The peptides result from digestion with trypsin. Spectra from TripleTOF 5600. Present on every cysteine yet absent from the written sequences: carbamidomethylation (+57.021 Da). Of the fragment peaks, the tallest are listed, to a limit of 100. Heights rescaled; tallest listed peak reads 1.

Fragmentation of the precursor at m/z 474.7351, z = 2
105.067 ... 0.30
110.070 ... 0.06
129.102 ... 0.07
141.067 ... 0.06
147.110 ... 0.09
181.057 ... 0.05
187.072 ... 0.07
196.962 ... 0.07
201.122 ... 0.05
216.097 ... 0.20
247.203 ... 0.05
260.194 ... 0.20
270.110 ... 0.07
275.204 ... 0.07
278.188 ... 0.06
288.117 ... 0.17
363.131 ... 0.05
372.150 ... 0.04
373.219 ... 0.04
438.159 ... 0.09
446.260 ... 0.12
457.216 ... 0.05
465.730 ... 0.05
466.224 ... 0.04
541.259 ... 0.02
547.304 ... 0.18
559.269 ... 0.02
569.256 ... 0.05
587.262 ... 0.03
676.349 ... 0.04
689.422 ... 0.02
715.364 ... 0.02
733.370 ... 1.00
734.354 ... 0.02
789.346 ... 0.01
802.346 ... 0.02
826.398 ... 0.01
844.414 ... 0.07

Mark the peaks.
147.110 [y1 +K]; 260.194 [y2 +I]; 446.260 [y4 +GE]; 547.304 [y5 +T]; 676.349 [y6 +E]; 733.370 [y7 +G]; 216.097 [b2 +SQ]; 802.346 [b8]; 129.102 [y1-H2O]; 715.364 [y7-H2O]; 844.414 [y8-NH3]; 465.730 [p-H2O(2+)]; 466.224 [p-NH3(2+)]; 187.072 [internal GE]; 288.117 [internal GET]

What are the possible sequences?
SQGETGEIK (confidence 0.99)

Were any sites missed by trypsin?
Missed sites: 0.

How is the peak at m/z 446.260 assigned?
Identity of m/z 446.260: y4 - the last 4 residues (GEIK), charge 1+.